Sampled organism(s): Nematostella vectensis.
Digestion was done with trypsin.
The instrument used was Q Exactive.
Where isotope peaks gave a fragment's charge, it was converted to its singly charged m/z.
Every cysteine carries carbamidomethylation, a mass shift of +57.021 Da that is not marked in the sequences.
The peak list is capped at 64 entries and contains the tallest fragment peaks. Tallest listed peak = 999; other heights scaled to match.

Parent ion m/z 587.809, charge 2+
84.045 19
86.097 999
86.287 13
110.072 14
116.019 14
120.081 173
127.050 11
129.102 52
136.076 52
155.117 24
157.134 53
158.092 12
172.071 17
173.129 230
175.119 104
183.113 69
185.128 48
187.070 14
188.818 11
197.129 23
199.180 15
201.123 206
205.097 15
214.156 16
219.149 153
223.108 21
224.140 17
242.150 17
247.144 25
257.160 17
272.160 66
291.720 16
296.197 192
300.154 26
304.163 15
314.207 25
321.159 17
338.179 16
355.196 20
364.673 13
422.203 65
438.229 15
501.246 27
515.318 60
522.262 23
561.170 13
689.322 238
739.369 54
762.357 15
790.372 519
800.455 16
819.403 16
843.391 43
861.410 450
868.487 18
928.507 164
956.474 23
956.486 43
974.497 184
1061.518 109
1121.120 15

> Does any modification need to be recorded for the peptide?
No reportable modification.

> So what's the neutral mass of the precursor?
First m/z − 1.00728, then × 2: 1173.603 Da.

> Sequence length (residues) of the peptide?
It contains 10 residues.

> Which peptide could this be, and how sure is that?
LSLATTSYYR (99%)

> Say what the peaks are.
- 175.119: y1
- 338.179: y2
- 501.246: y3
- 689.322: y5
- 790.372: y6
- 861.410: y7
- 974.497: y8
- 1061.518: y9
- 201.123: b2
- 314.207: b3
- 158.092: y1-NH3
- 321.159: y2-NH3
- 843.391: y7-H2O
- 422.203: y7-H2O 2+
- 956.486: y8-H2O
- 522.262: y9-H2O 2+
- 183.113: b2-H2O
- 296.197: b3-H2O
- 173.129: a2
- 157.134: internal LA-CO
- 185.128: internal LA
- 272.160: internal SLA
- 86.097: imm. L/I
- 136.076: imm. Y

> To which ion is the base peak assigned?
The ion imm. L/I accounts for m/z 86.097: the immonium ion of leucine or isoleucine.

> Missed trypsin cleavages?
None present.